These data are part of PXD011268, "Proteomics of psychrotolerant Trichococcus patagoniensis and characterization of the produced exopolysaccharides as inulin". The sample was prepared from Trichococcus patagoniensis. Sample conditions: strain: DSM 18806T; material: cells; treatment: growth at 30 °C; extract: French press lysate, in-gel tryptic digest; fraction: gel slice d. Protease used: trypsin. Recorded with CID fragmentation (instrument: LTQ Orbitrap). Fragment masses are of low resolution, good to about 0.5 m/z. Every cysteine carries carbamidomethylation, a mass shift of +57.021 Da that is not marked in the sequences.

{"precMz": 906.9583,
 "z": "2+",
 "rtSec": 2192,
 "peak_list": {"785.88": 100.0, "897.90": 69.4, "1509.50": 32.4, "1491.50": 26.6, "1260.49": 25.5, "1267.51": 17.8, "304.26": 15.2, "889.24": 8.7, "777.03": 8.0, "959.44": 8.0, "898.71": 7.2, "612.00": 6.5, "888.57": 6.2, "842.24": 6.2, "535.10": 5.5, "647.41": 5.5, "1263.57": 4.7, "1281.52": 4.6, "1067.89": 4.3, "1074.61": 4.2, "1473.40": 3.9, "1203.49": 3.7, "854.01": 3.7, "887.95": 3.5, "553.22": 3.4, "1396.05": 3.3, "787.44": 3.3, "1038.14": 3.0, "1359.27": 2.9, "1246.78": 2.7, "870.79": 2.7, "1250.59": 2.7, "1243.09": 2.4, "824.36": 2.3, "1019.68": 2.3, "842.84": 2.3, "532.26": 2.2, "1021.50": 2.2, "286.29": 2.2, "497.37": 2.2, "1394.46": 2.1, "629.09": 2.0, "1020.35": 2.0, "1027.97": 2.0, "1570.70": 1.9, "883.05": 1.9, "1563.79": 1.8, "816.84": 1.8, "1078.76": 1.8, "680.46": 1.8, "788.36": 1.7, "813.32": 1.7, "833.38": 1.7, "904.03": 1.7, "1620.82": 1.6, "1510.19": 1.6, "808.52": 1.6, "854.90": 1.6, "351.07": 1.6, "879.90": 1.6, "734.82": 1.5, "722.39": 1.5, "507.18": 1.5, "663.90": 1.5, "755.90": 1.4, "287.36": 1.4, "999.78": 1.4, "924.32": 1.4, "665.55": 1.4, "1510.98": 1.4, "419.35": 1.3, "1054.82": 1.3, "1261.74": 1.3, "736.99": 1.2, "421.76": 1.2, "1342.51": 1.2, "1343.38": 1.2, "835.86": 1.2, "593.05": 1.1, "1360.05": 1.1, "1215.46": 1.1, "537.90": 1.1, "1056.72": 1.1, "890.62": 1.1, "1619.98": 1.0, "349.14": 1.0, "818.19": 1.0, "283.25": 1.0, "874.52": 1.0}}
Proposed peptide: ELPNVGEDALKDLDER, almost certain
Mods: none
Formula: C76H125N21O30
Calculated mass: 1811.8901 Da
Precursor mass error: +6.6 ppm
Intensity explained: 66%
Backbone bonds with an ion: 10 of 15
Protein match: DNA-directed RNA polymerase subunit beta (rpoB, A0A2T5IJE2)
Residues: 808-823
Precursor neutral mass: 1811.902 Da
Fragment ions: 304.26 (y2) | 532.26 (y4) | 647.41 (y5) | 888.57 (y7) | 959.44 (y8) | 1074.61 (y9) | 1203.49 (y10) | 1260.49 (y11) | 785.88 (y14++) | 553.22 (b5) | 1281.52 (b12) | 1394.46 (b13) | 1509.50 (b14) | 629.09 (y5-H2O) | 535.10 (b5-H2O) | 1020.35 (b10-H2O) | 1021.50 (b10-NH3) | 1263.57 (b12-H2O) | 1491.50 (b14-H2O) | 897.90 (p-H2O++)